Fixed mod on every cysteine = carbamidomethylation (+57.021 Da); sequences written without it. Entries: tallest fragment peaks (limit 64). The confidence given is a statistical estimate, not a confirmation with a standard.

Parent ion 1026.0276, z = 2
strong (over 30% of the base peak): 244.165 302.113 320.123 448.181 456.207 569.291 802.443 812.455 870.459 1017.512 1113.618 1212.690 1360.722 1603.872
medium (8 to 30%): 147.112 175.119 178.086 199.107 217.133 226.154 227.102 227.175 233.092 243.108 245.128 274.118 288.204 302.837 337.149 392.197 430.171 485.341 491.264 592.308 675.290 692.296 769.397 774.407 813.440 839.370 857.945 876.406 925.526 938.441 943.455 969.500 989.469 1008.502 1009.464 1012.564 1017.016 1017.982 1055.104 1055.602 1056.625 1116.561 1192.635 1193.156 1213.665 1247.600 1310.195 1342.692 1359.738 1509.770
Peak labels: 147.112 is y1; 244.165 is y2; 485.341 is y4; 812.455 is y7; 925.526 is y8; 1012.564 is y9; 1113.618 is y10; 1212.690 is y11; 1359.738 is y12; 1603.872 is y14; 802.443 is y14²⁺; 320.123 is b2; 448.181 is b3; 692.296 is b5; 839.370 is b6; 938.441 is b7; 226.154 is y2-H2O; 857.945 is y15-NH3²⁺; 302.113 is b2-H2O; 430.171 is b3-H2O; 675.290 is b5-NH3; 178.086 is a1; 1017.016 is prec-H2O²⁺; 1017.512 is prec-NH3²⁺; 217.133 is PF-CO internal; 243.108 is NQ internal; 245.128 is PF internal; 392.197 is PFF internal; 456.207 is PDDK internal; 491.264 is PFFV internal; 569.291 is PDDKI internal; 592.308 is PFFVT internal
Leading candidate: [Acetyl]-YNQPFFVTSLPDDKIPK
Match probability: 0.85
Mods: acetylation on the N-terminus; Chemical formula: C97H143N21O28; Calculated monoisotopic mass: 2050.0411 Da; From protein: Tripeptidyl-peptidase 2 (Tpp2, Q64514); Order not fixed by the main ion series: Y1-N2, P4-F5, P11-D13, K14-I15

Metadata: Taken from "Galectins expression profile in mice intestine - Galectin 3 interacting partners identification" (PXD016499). The origin of the sample is Mus musculus. Sample details: strain: C57BL/6; material: jejunum enterocytes. Proteolysis was carried out with trypsin. Fragmentation technique: HCD.